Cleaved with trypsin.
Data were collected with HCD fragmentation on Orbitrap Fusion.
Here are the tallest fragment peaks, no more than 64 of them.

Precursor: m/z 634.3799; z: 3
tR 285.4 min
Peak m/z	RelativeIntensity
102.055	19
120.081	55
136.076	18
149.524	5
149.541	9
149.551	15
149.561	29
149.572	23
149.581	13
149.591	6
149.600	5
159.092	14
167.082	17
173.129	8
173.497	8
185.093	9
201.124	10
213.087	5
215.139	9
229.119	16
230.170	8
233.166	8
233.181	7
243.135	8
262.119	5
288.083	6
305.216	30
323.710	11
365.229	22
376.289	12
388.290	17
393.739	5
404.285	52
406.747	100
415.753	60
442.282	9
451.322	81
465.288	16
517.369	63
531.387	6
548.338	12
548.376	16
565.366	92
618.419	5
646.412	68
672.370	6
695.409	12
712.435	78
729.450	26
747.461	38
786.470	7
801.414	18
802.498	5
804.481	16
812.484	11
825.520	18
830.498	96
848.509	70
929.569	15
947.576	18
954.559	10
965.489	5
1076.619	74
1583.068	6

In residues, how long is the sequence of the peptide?
The peptide has 11 residues.

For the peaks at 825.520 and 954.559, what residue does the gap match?
The gap comes to 129.039. The residue that fits is glutamate (E), residue mass 129.043.

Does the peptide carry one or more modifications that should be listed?
The answer is yes: a TMTpro tag on the N-terminus and a TMTpro tag on K11.

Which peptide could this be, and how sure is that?
[TMTpro]-VLETTVEIFNK[TMTpro]
Conf.: confident, 99%
Runners-up: -

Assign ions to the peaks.
Imm-E = 102.055; Imm-F = 120.081; int(TV-28) = 173.129; int(TV) = 201.124; int(LE-28) = 215.139; int(VE) = 229.119; int(LE) = 243.135; int(FN) = 262.119; whole tag = 305.216; a1 = 376.289; b1 = 404.285; y1 = 451.322; b2 = 517.369; y2-17 = 548.338; y2 = 565.366; a3 = 618.419; b3 = 646.412; y3-17 = 695.409; y3 = 712.435; b4-18 = 729.450; b4 = 747.461; y4 = 825.520; b5-18 = 830.498; b5 = 848.509; b6-18 = 929.569; b6 = 947.576; y5 = 954.559; b7 = 1076.619

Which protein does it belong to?
Vacuolar protein sorting-associated protein 35 (Vps35, Q9EQH3), residues 372 to 382.

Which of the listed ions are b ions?
b1, b2, b3, b4, b5, b6 and b7.